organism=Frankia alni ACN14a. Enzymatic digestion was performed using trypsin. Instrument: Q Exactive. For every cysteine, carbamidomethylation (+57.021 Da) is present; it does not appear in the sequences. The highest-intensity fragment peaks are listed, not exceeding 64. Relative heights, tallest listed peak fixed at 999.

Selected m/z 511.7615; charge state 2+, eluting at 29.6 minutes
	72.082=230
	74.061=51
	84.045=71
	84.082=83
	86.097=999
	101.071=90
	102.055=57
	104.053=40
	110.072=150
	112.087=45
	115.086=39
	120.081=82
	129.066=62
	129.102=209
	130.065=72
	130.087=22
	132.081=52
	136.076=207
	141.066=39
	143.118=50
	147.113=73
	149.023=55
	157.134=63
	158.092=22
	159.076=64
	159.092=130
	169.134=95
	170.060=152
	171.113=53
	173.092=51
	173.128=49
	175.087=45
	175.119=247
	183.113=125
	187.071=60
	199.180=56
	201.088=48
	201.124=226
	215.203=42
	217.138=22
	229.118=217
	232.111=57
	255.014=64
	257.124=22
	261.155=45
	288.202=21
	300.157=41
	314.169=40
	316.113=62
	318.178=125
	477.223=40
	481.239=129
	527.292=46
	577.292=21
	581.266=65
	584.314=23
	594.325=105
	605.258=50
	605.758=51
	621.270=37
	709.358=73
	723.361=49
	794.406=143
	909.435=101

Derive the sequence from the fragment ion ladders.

In neutral form, the 2+ precursor at m/z 511.7615 has a mass of 1021.508 Da.

y series, reading in from the C-terminus, initial value water plus a proton (19.018):
y1 147.113: +128.095 = K
y2 261.155: +114.042 = N
y3 318.178: +57.023 = G
y4 481.239: +163.061 = Y
y5 594.325: +113.086 = L/I
y6 723.361: +129.036 = E
y7 794.406: +71.045 = A
y8 909.435: +115.029 = D
Last y ion to whole peptide (MH+): 113.08 = L/I

b series, N-terminal residue first, counted from a proton (1.007):
b2 229.118: +228.111 = a gap that may be D + L/I, or E + V, or M + P (this step gives no order)
b3 300.157: +71.039 = A

LDAELYGNK is the matched peptide, and its calculated mass is 1021.508 Da. The masses do not tell L from I, so that choice is not read from the ladders.

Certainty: 99%
Ion assignments: 147.113 y(1)+, 261.155 y(2)+, 318.178 y(3)+, 481.239 y(4)+, 594.325 y(5)+, 723.361 y(6)+, 794.406 y(7)+, 909.435 y(8)+, 229.118 b(2)+, 300.157 b(3)+, 129.102 y(1)-H2O+, 130.087 y(1)-NH3+, 577.292 y(5)-NH3+, 201.124 a(2)+, 159.076 int DA-CO, 173.092 int AE-CO, 187.071 int DA, 201.088 int AE, 316.113 int DAE, 84.045 imm E-H2O, 84.082 imm K-NH3, 86.097 imm L/I, 102.055 imm E, 136.076 imm Y